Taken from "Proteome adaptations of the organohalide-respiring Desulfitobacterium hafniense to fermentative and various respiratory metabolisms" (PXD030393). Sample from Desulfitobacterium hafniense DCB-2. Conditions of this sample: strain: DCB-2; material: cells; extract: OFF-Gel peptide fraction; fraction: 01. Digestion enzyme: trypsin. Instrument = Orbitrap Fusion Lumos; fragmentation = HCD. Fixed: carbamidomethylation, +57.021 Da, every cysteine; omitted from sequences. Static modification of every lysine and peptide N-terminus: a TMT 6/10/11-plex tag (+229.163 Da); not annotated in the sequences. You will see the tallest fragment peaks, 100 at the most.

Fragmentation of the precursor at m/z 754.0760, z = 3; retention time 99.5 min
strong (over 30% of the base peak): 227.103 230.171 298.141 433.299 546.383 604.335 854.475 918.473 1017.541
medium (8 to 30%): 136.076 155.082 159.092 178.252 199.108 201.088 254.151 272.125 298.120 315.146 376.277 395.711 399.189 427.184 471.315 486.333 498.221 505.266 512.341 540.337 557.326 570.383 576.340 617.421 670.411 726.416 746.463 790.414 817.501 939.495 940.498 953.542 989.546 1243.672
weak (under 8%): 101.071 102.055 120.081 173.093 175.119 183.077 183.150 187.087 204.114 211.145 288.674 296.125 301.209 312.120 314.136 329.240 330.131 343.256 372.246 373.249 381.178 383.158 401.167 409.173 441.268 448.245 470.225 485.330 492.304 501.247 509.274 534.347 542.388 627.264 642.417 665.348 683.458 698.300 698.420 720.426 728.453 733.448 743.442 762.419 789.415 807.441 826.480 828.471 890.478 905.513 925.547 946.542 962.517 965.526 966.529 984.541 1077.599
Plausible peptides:
#1 AM(ox)GVWQVPEAEAEAIGK, probability 0.99
PTMs: oxidation on M2; Calculated mass: 2259.1975 Da; Mass error: +3.8 ppm; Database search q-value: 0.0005; Protein: siroheme decarboxylase (Dhaf_3349, B8G2L7); Residues: 247-263; Species: Desulfitobacterium hafniense; Measured neutral mass: 2259.206 Da; Peptide ends: one end was not made by the enzyme; Residues whose order the peaks leave open: P8-A10
Matched peaks:
y2+: 433.299
b6+: 918.473
b4+: 604.335
b7+: 1017.541
y3+: 546.383
internal-PEA: 298.141
b6-CH4SO+: 854.475
intact tag: 230.171
y4+: 617.421
y1+: 376.277
internal-PEAE: 427.184
imm W: 159.092
b5+: 790.414
b7-CH4SO+: 953.542
y5+: 746.463
b4-CH4SO+: 540.337
y6+: 817.501
a4+: 576.340
y10+: 1243.672
b3+: 505.266
b5-CH4SO+: 726.416
internal-PEAEA: 498.221
internal-AEA: 272.125
a7+: 989.546
a6+: 890.478
b1+: 301.209
y7+: 946.542
internal-PEAEAE: 627.264
b2+: 448.245
b3-CH4SO+: 441.268
internal-EAE-H2O: 312.120
y5-H2O+: 728.453
internal-EAE: 330.131
internal-EAEA: 401.167
imm E: 102.055
a5+: 762.419
imm Q: 101.071